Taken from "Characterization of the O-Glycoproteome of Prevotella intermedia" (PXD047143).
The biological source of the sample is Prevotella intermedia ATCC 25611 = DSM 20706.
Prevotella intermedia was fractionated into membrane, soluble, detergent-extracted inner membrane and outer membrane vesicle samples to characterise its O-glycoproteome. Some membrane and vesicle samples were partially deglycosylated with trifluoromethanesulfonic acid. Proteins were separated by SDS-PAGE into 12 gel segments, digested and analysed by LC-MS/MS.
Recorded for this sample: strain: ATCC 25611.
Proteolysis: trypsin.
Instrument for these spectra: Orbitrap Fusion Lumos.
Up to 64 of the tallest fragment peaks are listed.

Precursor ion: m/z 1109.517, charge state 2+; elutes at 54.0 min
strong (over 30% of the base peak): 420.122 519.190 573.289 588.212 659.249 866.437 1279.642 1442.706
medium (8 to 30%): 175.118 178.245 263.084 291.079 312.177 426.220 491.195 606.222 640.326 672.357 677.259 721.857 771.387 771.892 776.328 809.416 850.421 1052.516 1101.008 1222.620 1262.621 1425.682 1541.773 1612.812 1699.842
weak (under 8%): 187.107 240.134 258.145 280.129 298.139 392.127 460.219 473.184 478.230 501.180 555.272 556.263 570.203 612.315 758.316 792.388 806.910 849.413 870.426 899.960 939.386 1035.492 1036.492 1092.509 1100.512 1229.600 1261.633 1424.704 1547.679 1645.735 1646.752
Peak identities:
- 175.118: y(1) +R
- 312.177: y(2) +H
- 426.220: y(3) +N
- 573.289: y(4) +F
- 672.357: y(5) +V
- 809.416: y(6) +H
- 866.437: y(7) +G
- 1052.516: y(8) +W
- 555.272: y(9) 2+ +G
- 1222.620: y(10) +L
- 1279.642: y(11) +G
- 640.326: y(11) 2+
- 1442.706: y(12) +Y
- 721.857: y(12) 2+
- 1541.773: y(13) +V
- 771.387: y(13) 2+
- 1612.812: y(14) +A
- 806.910: y(14) 2+
- 1699.842: y(15) +S
- 850.421: y(15) 2+
- 899.960: y(16) 2+ +V
- 291.079: b(2) +C(pyrocam)F
- 420.122: b(3) +E
- 519.190: b(4) +V
- 606.222: b(5) +S
- 677.259: b(6) +A
- 776.328: b(7) +V
- 939.386: b(8) +Y
- 1645.735: b(15)
- 556.263: y(4)-NH3
- 792.388: y(6)-NH3
- 849.413: y(7)-NH3
- 1035.492: y(8)-NH3
- 1092.509: y(9)-NH3
- 1262.621: y(11)-NH3
- 1425.682: y(12)-NH3
- 501.180: b(4)-H2O
- 588.212: b(5)-H2O
- 659.249: b(6)-H2O
- 758.316: b(7)-H2O
- 263.084: a(2)
- 392.127: a(3)
- 491.195: a(4)
- 1100.512: parent-H2O 2+
- 1101.008: parent-NH3 2+
- 187.107: int VS
- 240.134: int VSA-H2O
- 258.145: int VSA
- 771.892: y(13) 2+ iso1
- 1036.492: y(8)-NH3 iso1
- 1646.752: b(15) iso1
Best match: C(pyrocam)FEVSAVYGLGWGHVFNHR (moderate, 75%)